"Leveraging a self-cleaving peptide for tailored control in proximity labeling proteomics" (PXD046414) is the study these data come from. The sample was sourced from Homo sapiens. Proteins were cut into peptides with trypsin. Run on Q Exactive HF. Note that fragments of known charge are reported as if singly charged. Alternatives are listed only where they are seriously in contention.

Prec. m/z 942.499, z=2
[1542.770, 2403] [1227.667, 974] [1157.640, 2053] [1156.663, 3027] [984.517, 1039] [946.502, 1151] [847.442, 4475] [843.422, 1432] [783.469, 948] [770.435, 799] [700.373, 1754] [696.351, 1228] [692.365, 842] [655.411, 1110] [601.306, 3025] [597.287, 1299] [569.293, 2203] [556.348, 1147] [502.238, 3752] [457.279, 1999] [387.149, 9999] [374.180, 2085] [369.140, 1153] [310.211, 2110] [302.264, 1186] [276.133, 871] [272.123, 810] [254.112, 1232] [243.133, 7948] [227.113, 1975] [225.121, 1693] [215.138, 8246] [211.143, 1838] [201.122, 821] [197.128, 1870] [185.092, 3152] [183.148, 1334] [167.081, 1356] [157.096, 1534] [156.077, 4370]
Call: ELVPSSDPIVFVVGAFAH
Confidence: 0.99
Modified residues: none; Elemental formula: C89H134N20O25; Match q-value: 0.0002; Neutral mass: 1882.983 Da; Cleavage: one end was not made by the enzyme
Peak annotations: 156.08 [y1]; 227.11 [y2]; 374.18 [y3]; 502.24 [y5]; 601.31 [y6]; 700.37 [y7]; 847.44 [y8]; 946.50 [y9]; 243.13 [b2]; 225.12 [b2-H2O]; 215.14 [a2]; 157.10 [VG internal]; 167.08 [PS-H2O internal]; 183.15 [PI-CO internal]; 185.09 [PS internal]; 197.13 [VP internal]; 211.14 [PI internal]; 254.11 [PSS-H2O internal]; 272.12 [PSS internal]; 276.13 [GAF internal]; 310.21 [LVP internal]; 387.15 [PSSD internal]; 457.28 [PIVF internal]; 556.35 [PIVFV internal]; 597.29 [PSSDPI internal]; 655.41 [PIVFVV internal]